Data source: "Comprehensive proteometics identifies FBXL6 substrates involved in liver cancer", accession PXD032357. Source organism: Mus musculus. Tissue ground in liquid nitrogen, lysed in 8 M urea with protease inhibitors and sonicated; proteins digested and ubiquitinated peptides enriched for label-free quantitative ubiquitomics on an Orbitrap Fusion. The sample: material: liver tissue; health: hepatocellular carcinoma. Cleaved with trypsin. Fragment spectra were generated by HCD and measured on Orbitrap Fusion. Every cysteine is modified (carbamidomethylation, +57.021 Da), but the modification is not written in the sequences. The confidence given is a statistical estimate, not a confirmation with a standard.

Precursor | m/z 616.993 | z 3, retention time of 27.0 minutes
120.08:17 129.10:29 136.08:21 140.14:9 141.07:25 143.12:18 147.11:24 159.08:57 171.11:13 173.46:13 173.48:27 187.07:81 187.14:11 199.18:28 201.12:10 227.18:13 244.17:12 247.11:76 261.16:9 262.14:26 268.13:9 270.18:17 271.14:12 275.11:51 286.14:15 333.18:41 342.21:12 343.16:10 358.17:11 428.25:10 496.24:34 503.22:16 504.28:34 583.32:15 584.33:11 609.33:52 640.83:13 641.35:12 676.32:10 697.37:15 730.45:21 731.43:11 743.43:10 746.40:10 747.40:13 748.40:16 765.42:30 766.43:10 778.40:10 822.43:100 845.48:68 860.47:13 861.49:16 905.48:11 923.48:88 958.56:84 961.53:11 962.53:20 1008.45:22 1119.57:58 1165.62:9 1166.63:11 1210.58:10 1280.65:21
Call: GEVGLLDK[GG]TGGVLYADK
Chance of being right: 0.99
Elemental formula: C81H133N21O28 | Monoisotopic mass: 1847.9629 Da | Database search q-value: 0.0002 | Source protein: Peroxisomal sarcosine oxidase (Pipox, Q9D826) | Location: 137-153 | Precursor neutral mass: 1847.957 Da | Stretches of unproven order: G1-E2, G11-V12
Explained peaks: 129.10 y1-18, 136.08 immonium Y, 143.12 GL-28 internal, 147.11 y1, 159.08 a2, 171.11 GL internal, 187.07 b2, 199.18 LL-28 internal, 227.18 LL internal, 262.14 y2, 268.13 b3-18, 270.18 VGL internal, 286.14 b3, 333.18 y3, 343.16 b4, 496.24 y4, 583.32 y10^2, 609.33 y5, 640.83 y11^2, 697.37 y12^2, 747.40 y7-18, 765.42 y7, 822.43 y8, 905.48 y9-18, 923.48 y9, 1165.62 y10, 1280.65 y11